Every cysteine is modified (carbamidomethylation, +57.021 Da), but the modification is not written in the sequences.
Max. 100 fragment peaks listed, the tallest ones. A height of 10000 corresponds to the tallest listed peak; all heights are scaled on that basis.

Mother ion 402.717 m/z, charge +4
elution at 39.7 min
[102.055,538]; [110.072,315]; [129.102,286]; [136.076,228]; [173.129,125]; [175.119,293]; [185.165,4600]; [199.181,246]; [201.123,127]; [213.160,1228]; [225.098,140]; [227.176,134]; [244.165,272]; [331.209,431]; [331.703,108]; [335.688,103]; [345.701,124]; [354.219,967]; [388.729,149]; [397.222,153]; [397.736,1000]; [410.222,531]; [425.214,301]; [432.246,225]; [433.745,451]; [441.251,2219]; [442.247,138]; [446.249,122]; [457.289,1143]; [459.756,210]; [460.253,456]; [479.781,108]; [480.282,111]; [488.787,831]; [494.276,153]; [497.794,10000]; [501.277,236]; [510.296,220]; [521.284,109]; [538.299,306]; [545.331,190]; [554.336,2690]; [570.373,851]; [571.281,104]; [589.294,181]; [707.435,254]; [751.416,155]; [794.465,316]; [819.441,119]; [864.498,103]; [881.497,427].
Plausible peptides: {"KEVHPVEVTEEGVR": "very likely"}
Chemical formula: C69H114N20O24 | Bond coverage: 8 of 13 | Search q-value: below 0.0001 | Measured neutral mass: 1606.839 Da
Identified fragments: 102.055 E immonium; 110.072 H immonium; 175.119 y1; 331.209 y3; 345.701 b6^2; 410.222 b7^2; 442.247 y4-H2O; 459.756 b8^2; 460.253 y4; 494.276 b4; 501.277 b9-H2O^2; 571.281 y5-H2O; 589.294 y5; 819.441 b7
Further peaks fit a co-eluting peptide: VILSSHLGRPK/3 at m/z 402.92, with 213.160 b2; 244.165 y2; 457.289 y4; 570.373 y5; 707.435 y6; 794.465 y7; 881.497 y8

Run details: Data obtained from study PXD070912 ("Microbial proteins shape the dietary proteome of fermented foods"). The proteins had been digested by trypsin. Spectra were recorded on Orbitrap Exploris 480 using HCD fragmentation.